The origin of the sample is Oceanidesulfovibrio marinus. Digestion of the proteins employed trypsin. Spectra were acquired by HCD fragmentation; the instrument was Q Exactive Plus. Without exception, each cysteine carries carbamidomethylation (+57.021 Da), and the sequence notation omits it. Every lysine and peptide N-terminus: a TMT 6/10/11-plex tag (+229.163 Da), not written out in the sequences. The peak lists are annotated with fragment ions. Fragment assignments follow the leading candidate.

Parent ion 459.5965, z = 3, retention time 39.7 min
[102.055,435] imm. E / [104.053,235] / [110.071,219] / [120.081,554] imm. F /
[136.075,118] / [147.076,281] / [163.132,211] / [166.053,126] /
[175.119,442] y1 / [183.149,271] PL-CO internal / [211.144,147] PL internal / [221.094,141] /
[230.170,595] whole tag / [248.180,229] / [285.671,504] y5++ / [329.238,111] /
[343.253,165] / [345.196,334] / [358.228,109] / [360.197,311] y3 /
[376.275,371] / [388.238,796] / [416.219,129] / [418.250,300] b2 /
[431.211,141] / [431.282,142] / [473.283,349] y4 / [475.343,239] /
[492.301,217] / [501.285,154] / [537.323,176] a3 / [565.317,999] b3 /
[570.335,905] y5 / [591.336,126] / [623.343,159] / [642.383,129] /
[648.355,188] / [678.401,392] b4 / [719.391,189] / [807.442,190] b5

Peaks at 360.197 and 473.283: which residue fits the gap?
The step is 113.086; leucine or isoleucine (L/I) has residue mass 113.084 and matches it.

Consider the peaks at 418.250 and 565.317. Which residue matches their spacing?
They sit 147.067 apart, and that matches phenylalanine (F) (residue mass 147.068).

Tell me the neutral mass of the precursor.
In daltons, 1375.768, from (m/z − 1.00728) × 3.

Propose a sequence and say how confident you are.
- TSFLEPLANR	0.99

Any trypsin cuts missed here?
No missed cleavages.